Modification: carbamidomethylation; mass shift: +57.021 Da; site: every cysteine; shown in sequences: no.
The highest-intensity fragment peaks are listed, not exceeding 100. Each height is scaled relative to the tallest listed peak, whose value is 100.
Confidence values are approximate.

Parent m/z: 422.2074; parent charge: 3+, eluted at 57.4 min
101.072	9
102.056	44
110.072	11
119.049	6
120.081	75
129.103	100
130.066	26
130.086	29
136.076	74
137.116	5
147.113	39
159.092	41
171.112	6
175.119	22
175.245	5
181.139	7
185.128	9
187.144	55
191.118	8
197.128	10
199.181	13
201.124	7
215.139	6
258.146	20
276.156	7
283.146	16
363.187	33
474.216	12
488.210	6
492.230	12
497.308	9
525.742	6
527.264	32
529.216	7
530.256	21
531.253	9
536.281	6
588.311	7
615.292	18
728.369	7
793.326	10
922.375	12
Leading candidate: TLKEDWESEK
Estimated probability: 99%
PTMs: none | Intensity explained: 54% | Source protein: Pericentrin (PCNT, O95613) | Position in protein: 345-354 | Stretches of unproven order: T1-L2, D5-W6
Ions assigned:
mz,ion
102.056,immonium E
129.103,y1-H2O
130.066,y2-NH3(2+)
130.086,y1-NH3
147.113,y1
159.092,immonium W
187.144,a2
197.128,b2-H2O
215.139,b2
258.146,y2-H2O
276.156,y2
363.187,y3
474.216,y4-H2O
492.230,y4
525.742,y8(2+)
793.326,y6
922.375,y7

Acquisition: Taxon: Homo sapiens. Digestion: trypsin. The data were collected using HCD fragmentation.